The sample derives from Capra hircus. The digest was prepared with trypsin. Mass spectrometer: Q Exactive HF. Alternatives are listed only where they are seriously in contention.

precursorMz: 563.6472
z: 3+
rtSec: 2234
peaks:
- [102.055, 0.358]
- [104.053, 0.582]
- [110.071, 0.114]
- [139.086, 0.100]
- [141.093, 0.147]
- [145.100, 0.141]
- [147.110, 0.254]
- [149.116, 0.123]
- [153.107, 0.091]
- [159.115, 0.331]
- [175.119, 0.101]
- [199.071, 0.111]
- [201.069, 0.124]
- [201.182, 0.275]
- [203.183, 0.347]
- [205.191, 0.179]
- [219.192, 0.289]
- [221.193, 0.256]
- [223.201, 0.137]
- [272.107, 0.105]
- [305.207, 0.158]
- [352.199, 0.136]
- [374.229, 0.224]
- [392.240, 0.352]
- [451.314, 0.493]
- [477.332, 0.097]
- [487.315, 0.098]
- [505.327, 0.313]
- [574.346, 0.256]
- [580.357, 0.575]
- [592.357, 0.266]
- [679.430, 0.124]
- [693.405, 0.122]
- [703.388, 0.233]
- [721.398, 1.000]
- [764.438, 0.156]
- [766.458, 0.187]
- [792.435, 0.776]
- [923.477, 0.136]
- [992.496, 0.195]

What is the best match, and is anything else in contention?
  [iTRAQ8plex]-SLSEAMSVEK[iTRAQ8plex] - 0.99

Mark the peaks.
721.40: b4, 792.44: b5, 104.05: imm M, 580.36: y2, 451.31: y1, 102.06: imm E, 392.24: b1, 505.33: b2, 592.36: b3, 574.35: b3-H2O, 703.39: b4-H2O, 992.50: b7-H2O, 766.46: y4, 764.44: a5, 923.48: b6, 679.43: y3, 693.41: a4, 487.32: b2-H2O, 477.33: a2

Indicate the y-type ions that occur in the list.
y1, y2, y3 and y4.

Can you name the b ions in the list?
b1, b2, b3, b4, b5 and b6.

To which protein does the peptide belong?
Parafibromin (CDC73, A0A452FMU3), residues 172 to 181.